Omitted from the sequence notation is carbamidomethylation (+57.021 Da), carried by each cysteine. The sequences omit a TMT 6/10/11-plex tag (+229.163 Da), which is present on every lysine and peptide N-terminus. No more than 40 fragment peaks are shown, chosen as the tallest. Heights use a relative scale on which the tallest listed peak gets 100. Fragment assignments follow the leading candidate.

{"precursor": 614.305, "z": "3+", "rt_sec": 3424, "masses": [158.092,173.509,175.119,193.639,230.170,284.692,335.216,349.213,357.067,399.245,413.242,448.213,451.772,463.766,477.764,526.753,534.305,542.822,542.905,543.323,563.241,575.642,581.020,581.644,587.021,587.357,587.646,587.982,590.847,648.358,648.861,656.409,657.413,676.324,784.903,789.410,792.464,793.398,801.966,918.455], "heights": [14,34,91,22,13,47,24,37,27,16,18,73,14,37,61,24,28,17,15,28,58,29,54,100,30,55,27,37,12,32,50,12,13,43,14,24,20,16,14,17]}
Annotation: y1 = 175.119, y4 = 448.213, y5 = 563.241, y6 = 676.324, y7 = 789.410, y8 = 918.455, b1 2+ = 193.639, b6 2+ = 526.753, y1-NH3 = 158.092, b3-H3PO4 2+ = 284.692, b4-H3PO4 2+ = 349.213, b5-H3PO4 2+ = 413.242, b6-H3PO4 2+ = 477.764, b7-H3PO4 2+ = 534.305, b8-H3PO4 2+ = 590.847, b12-H3PO4 2+ = 784.903, prec-H3PO4 3+ = 581.644, intact tag = 230.170
Proposed sequence: RLS[Phospho]EQELLDASDR
Match confidence: 99%
Next best: none in contention
Modifications: phosphorylation on S3
Cleavages seen: 7 of 12
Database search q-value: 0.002
Organism: Homo sapiens
Measured neutral mass: 1839.893 Da

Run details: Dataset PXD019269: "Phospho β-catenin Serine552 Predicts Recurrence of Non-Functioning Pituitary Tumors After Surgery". The sample comes from Homo sapiens. Sample details: material: pituitary tumour tissue; clinical group: non-functioning pituitary tumour; extract: TiO2 phosphopeptide enrichment; tmt channels: non-invasive/non-recurrent (126), invasive (127, 129), recurrent (130); fraction: bRPLC fraction 4. Peptides were generated by digestion with trypsin. The mass spectrometer used was LTQ Orbitrap, with HCD as the fragmentation method.